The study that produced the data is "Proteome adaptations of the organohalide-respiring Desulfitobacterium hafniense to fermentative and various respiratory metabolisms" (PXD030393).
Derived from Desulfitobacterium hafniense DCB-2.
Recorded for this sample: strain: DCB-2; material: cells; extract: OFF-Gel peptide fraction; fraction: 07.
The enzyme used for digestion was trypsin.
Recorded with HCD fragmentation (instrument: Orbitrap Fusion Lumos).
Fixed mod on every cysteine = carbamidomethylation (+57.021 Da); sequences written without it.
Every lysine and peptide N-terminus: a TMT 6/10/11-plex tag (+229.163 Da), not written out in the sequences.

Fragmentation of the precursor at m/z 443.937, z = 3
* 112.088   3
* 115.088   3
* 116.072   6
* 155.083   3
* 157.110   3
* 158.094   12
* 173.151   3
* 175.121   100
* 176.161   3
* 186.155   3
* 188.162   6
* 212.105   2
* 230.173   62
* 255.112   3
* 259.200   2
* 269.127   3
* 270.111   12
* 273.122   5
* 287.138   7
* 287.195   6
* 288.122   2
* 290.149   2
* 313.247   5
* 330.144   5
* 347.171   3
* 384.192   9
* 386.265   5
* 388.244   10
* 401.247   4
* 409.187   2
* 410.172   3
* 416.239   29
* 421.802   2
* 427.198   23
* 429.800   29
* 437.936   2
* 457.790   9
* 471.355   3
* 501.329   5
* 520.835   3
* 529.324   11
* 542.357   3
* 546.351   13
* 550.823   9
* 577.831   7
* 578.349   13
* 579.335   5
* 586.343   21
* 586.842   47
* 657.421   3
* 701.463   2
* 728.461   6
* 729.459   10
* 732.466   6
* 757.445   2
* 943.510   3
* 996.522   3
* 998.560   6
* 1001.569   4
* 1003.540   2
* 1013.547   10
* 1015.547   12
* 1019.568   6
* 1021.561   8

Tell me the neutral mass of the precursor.
From (m/z − 1.00728) × 3 we get 1328.789 Da.

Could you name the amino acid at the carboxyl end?
R, arginine.

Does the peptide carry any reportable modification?
None.

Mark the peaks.
imm. R-NH3 = 112.088; y1-H2O = 157.110; y1-NH3 = 158.094; y1 = 175.121; whole tag = 230.173; a1 = 259.200; internal PGD = 270.111; y2-NH3 = 273.122; b1 = 287.195; y2 = 290.149; y3-NH3 = 330.144; y3 = 347.171; a2 = 388.244; y5++ = 401.247; b2 = 416.239; y4-NH3 = 427.198; p-H2O+++ = 437.936; y6++ = 457.790; a3 = 501.329; b6++ = 520.835; b3 = 529.324; b7++ = 578.349

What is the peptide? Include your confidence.
GELKPGDR
Certainty: 0.99

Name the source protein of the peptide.
GntR domain protein (Dhaf_3404, B8FPJ0), residues 26 to 33.